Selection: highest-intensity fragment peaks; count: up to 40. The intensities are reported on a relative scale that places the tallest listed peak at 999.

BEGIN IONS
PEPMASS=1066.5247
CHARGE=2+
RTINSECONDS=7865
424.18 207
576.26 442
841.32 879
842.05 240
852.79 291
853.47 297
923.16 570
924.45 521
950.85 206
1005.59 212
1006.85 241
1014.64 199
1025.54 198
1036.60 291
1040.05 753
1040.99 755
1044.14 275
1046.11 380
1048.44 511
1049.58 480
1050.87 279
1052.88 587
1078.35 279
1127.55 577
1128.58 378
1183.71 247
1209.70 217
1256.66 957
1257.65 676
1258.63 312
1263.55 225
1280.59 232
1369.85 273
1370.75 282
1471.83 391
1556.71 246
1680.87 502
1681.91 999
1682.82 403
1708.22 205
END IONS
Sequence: (cam)-SSGYPLTIEGFAYLWSGAR, doubtful
Identified fragments:
  424.18 a4
  576.26 y5
  841.32 y15^2+
  950.85 y17^2+
  1005.59 b9
  1127.55 y10
  1128.58 y10 M+1
  1209.70 b11
  1256.66 y11
  1257.65 y11 M+1
  1263.55 b12-NH3
  1280.59 b12
  1369.85 y12
  1370.75 y12 M+1
  1556.71 b14
  1680.87 y15

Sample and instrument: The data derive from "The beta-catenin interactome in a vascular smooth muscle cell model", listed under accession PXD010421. The biological material was derived from Rattus norvegicus. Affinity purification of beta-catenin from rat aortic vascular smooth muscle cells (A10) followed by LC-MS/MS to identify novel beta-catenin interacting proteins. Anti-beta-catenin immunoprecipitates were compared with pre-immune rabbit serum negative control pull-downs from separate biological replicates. Conditions of this sample: strain: A10 (ATCC CRL-1476); material: aortic vascular smooth muscle cells; medium: high glucose DMEM with 10% fetal bovine serum; treatment: rabbit serum control pull-down; extract: immunoprecipitate eluate. Proteins were proteolysed with trypsin. Instrument used: LTQ Orbitrap Elite. Fragmentation used: CID. MS2 resolution: low (0.5 m/z tolerance).